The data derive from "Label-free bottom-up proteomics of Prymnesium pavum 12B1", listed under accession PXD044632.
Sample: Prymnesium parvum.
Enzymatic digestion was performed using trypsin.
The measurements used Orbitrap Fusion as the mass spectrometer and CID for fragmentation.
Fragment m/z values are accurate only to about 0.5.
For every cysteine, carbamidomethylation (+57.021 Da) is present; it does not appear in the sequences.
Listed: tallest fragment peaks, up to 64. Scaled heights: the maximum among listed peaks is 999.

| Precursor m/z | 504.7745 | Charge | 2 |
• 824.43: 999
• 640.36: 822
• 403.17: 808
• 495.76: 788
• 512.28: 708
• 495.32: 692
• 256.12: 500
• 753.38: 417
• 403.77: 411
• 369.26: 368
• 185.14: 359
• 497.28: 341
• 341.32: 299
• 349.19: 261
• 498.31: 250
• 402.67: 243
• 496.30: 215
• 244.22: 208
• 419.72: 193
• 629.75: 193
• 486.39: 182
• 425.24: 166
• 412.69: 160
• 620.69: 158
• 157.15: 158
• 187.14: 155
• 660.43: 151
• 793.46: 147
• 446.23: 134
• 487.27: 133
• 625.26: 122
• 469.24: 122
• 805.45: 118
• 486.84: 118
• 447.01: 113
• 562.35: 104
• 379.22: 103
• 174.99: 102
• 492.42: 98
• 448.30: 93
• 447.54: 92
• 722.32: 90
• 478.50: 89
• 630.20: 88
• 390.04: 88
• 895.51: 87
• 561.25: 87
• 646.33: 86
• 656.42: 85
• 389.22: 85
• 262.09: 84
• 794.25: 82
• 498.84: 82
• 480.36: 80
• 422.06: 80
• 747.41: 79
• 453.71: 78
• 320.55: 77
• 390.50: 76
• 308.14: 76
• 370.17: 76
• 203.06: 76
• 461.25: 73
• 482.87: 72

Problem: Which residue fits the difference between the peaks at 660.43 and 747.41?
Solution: Observed difference: 86.98. Matching residue: serine (S). Residue mass: 87.03.

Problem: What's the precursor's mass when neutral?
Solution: Neutral mass = 2 × (m/z − 1.00728) = 1007.534 Da.

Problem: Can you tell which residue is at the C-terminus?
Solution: R, arginine.

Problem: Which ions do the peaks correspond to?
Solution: 157.15 a2 or y1-H2O; 174.99 y1; 185.14 b2; 256.12 b3; 262.09 y2; 320.55 y5²⁺; 349.19 y3; 369.26 b4; 370.17 b4+i; 412.69 y7²⁺; 448.30 y8²⁺; 480.36 b5-NH3; 495.76 p-H2O²⁺; 497.28 b5; 512.28 y4; 640.36 y5; 660.43 b6; 747.41 b7; 753.38 y6; 824.43 y7; 895.51 y8

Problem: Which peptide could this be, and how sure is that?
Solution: LAALQYSSR (confidence 99%)

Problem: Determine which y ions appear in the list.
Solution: y1, y2, y3, y4, y5, y6, y7 and y8.

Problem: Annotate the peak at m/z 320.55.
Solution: The peak at m/z 320.55 belongs to y5²⁺, i.e. the last 5 residues (QYSSR), charge 2+.

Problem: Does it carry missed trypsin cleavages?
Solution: Zero missed sites.

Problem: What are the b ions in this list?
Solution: b2, b3, b4, b5, b6 and b7.